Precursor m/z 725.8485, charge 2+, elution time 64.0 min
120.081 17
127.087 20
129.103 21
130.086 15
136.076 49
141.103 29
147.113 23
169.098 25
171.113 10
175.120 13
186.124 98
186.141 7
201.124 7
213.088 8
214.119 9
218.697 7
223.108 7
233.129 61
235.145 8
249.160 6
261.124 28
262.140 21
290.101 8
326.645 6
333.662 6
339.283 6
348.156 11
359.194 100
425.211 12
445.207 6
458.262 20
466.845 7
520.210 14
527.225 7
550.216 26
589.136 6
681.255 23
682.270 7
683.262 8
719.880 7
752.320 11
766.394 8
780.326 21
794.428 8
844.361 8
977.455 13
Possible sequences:
  NVPYSSDMVVPDK [secure]
Mods: none
Molecular formula: C63H99N15O22S
Monoisotopic mass: 1449.6810 Da
Error: +1.0 ppm
Cleavages seen: 6 of 12
Fragment assignments:
y_1 +K: 147.113
y_2 +D: 262.140
y_3 +P: 359.194
y_4 +V: 458.262
y_9: 977.455
b_2 +NV: 214.119
y_1-H2O: 129.103
y_1-NH3: 130.086
a_2: 186.124
internal PD: 213.088
internal PY-CO: 233.129
internal PY: 261.124
internal SSD: 290.101
internal PYS: 348.156
internal PYSSD: 550.216
internal PYSSDM: 681.255
immonium Y: 136.076

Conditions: The study's record names Candida albicans and Proteus mirabilis HI4320. Experimental condition: strain: HI4320; medium: KBM cell culture medium; treatment: none (unconditioned medium); time: 5 h. Digest: trypsin. The mass spectrometer used for acquisition was Q Exactive HF.